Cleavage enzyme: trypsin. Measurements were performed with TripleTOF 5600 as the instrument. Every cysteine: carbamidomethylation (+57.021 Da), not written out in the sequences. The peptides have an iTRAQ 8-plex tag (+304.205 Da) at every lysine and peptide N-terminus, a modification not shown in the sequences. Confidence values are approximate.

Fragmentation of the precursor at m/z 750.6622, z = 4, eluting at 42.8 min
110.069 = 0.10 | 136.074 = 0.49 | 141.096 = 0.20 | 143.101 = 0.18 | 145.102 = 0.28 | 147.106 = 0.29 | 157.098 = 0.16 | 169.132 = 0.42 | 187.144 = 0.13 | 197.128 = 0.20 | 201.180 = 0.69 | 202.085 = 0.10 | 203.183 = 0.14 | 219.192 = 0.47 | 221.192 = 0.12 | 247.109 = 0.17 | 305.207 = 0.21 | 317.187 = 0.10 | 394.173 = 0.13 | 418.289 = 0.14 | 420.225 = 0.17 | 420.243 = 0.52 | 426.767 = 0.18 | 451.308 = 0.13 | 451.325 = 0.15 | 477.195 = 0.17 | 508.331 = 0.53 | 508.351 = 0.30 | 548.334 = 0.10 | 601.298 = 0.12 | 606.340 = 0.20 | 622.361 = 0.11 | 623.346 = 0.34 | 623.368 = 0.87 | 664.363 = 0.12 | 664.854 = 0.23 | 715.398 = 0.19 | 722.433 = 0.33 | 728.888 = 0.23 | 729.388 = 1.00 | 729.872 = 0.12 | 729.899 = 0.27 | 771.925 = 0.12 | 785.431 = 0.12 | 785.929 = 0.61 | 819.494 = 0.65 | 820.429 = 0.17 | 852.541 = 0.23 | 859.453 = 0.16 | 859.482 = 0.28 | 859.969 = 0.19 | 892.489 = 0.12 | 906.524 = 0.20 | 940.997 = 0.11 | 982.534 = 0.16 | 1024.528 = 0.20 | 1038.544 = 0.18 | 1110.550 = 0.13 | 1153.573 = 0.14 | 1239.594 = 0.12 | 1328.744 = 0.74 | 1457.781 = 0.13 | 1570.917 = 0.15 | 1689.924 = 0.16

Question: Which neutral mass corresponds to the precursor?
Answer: Take the m/z, subtract 1.00728, multiply what remains by 4, and you get 2998.620 Da.

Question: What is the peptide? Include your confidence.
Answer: DKPTYDEIFYTLSPVNGK
Certainty: 0.99

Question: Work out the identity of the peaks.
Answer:
  136.074 Imm-Y
  420.243 b1
  426.767 b2^2+
  451.325 y1
  477.195 internal PTYD
  508.331 y2
  715.398 y10^2+
  729.388 b7^2+
  785.929 b8^2+
  852.541 b2
  859.453 b9^2+
  940.997 b10^2+
  982.534 b11-H2O^2+
  1328.744 b6
  1457.781 b7

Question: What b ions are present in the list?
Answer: b1, b2, b6, b7, b8, b9 and b10.